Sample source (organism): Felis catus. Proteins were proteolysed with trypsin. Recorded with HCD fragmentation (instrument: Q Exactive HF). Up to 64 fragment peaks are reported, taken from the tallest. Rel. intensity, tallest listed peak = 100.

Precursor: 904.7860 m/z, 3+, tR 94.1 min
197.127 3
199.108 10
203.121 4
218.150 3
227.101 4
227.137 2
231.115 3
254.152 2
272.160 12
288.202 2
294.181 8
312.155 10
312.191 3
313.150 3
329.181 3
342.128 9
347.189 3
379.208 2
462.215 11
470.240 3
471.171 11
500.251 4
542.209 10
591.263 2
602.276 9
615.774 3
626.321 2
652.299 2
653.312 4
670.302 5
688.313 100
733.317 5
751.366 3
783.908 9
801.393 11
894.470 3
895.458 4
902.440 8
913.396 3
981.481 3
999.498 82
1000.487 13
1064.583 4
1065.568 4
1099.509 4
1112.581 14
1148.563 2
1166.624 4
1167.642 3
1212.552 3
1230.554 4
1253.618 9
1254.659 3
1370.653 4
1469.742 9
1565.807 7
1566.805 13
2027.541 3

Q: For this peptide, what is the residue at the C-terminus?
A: Lysine, symbol K.

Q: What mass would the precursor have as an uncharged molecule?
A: A neutral mass of 2711.336 Da follows from (m/z − 1.00728) × 3.

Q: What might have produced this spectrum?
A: VATPVDWKDGDSVMVLPTIPEDEAK, 99%

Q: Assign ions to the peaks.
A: {"218.150": "y2", "347.189": "y3", "462.215": "y4", "591.263": "y5", "688.313": "y6", "801.393": "y7", "902.440": "y8", "999.498": "y9", "500.251": "y9^2", "1112.581": "y10", "272.160": "b3", "1370.653": "b13", "751.366": "b14^2", "329.181": "y3-18", "670.302": "y6-18", "981.481": "y9-18", "254.152": "b3-18", "197.127": "internal-PV", "199.108": "internal-TP", "203.121": "internal-VM-28", "227.101": "internal-PE", "231.115": "internal-VM", "294.181": "internal-LPT-18", "312.155": "internal-PVD", "312.191": "internal-LPT", "342.128": "internal-PED", "471.171": "internal-PEDE", "542.209": "internal-PEDEA", "653.312": "internal-PTIPED"}

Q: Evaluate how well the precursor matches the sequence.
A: The mass error is -0.1 ppm, as the calculated m/z is 904.7861.

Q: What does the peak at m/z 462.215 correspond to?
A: m/z 462.215, ion y4, the last 4 residues (DEAK), charge 1+.